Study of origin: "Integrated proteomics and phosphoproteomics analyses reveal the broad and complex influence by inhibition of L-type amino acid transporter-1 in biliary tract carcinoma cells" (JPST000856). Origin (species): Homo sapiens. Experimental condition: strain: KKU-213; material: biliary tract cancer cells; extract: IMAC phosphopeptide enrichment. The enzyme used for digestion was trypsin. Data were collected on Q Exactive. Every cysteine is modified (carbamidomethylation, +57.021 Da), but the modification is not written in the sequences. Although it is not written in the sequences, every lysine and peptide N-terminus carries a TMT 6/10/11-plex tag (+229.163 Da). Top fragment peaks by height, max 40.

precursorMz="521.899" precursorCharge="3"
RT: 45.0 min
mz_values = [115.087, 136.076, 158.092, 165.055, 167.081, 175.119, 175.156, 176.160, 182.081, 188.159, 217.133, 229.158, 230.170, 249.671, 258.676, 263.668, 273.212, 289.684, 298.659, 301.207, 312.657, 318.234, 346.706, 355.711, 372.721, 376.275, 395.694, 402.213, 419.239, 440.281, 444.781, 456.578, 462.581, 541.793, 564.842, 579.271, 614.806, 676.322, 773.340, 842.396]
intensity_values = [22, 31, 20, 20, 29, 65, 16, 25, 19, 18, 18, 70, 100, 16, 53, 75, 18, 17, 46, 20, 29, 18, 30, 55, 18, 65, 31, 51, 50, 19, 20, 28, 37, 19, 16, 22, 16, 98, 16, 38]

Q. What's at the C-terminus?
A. R, that is, arginine.

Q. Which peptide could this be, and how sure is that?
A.
  ARS[+79.9663]PS[+79.9663]PCPFR [almost certain]

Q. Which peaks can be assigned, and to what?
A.
| m/z | ion |
|---|---|
| 158.092 | y1-NH3 |
| 175.119 | y1 |
| 229.158 | b2²⁺ |
| 230.170 | tag ion |
| 263.668 | b3-H3PO4²⁺ |
| 273.212 | a1 |
| 301.207 | b1 |
| 312.657 | b3²⁺ |
| 395.694 | b5-H3PO4²⁺ |
| 402.213 | y3-NH3 |
| 419.239 | y3 |
| 440.281 | b2-NH3 |
| 579.271 | y4 |
| 676.322 | y5 |
| 842.396 | y7-H3PO4 |

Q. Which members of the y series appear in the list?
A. y1, y3, y4 and y5.

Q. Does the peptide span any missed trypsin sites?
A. 1, after R2.